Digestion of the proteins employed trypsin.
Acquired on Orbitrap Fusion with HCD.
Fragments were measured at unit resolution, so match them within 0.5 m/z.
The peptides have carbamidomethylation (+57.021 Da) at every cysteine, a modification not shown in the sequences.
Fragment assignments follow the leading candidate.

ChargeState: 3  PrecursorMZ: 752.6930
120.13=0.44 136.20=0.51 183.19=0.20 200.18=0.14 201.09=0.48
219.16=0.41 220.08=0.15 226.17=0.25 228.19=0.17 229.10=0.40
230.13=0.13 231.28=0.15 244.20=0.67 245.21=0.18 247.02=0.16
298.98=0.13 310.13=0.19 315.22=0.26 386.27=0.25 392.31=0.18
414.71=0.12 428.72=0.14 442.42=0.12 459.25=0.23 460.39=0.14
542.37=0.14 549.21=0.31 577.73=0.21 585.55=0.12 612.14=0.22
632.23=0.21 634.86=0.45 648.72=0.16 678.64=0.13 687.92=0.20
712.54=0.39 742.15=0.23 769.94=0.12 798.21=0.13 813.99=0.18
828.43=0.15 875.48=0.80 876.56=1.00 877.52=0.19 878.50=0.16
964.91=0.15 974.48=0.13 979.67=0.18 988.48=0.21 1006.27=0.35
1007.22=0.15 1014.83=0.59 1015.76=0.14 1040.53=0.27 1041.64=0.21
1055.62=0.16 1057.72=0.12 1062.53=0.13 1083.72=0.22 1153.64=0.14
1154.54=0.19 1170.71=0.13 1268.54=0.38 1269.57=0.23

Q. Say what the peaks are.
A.
244.20  y2 +PK
315.22  y3 +A
386.27  y4 +A
549.21  y5 +Y
712.54  y6 +Y
875.48  y7 +Y
988.48  y8 +I
1014.83  y16 2+
229.10  b2 +VE
392.31  b3 +Y
1040.53  b8
1154.54  b9 +N
577.73  b9 2+
1268.54  b10 +N
634.86  b10 2+
1055.62  b17 2+
226.17  y2-H2O
201.09  a2
136.20  Imm-Y
1041.64  b8 isotope
1269.57  b10 isotope

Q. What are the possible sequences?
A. VEYDRVDYNNIYYYAAPK [99%]